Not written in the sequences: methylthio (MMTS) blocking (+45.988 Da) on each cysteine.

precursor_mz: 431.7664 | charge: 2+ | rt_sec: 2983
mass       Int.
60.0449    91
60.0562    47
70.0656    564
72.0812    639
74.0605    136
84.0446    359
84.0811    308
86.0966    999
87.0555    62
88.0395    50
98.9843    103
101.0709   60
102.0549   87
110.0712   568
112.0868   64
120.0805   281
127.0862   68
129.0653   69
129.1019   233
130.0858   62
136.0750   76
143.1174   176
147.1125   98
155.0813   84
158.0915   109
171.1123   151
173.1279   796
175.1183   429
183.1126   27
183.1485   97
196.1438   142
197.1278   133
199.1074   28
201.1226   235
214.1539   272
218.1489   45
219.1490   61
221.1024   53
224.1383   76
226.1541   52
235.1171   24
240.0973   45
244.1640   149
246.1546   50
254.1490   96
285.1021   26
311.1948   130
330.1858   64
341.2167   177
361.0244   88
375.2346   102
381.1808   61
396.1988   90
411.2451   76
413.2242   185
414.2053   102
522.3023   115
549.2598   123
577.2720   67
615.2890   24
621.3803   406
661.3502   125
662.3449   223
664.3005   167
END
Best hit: QIPIVHR [0.70]; else other [0.30]
Neutral mass: 861.518 Da
What each peak is: imm(P) (70.07) | imm(V) (72.08) | imm(Q-17) (84.04) | imm(L/I) (86.10) | a1 (101.07) | imm(H) (110.07) | imm(R-17) (112.09) | y1-17 (158.09) | y1 (175.12) | a2 (214.15) | b2-18 (224.14) | y5^2 (311.19) | y3 (411.25) | y5 (621.38)

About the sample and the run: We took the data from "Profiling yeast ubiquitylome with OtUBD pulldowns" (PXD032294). Sample from Saccharomyces cerevisiae. Enzyme: trypsin. These spectra were measured on Q Exactive.